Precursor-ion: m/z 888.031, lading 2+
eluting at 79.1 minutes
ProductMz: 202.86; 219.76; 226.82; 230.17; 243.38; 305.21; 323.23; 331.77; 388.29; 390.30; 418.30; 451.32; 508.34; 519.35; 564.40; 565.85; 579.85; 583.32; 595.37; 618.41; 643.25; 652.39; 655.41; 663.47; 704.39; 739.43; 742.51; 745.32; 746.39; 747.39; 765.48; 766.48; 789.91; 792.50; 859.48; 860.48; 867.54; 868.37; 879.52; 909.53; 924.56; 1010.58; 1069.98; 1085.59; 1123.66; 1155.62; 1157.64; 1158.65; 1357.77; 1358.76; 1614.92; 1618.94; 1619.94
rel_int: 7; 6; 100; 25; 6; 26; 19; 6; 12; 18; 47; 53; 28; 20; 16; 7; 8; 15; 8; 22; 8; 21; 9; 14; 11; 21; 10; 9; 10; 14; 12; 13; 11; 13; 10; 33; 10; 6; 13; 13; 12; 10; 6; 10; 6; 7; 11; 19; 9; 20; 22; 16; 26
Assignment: [+304.2071]-ITVFTGLSGSGK[+304.2071]
Confidence in the match: near certain
Next best: none
Calculated monoisotopic mass: 1774.0486 Da
Observed mass: 1774.047 Da
Order taken from the database: G6-L7
Ion assignments: 305.21 whole tag | 390.30 a1 | 418.30 b1 | 451.32 y1 | 508.34 y2 | 519.35 b2 | 595.37 y3 | 618.41 b3 | 652.39 y4 | 739.43 y5 | 765.48 b4 | 879.52 parent-NH3 2+ | 909.53 y7 | 1010.58 y8 | 1123.66 b8 | 1157.64 y9 | 1357.77 y11

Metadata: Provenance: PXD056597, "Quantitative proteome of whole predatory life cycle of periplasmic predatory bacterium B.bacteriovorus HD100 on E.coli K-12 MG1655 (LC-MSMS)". Taxonomy: Bdellovibrio bacteriovorus HD100. Sample conditions: strain: HD100 and K-12 MG1655; material: cell pellet; genotype: wild type; medium: Ca/HEPES buffer. Digest: trypsin. MS/MS acquired on Orbitrap Fusion Lumos.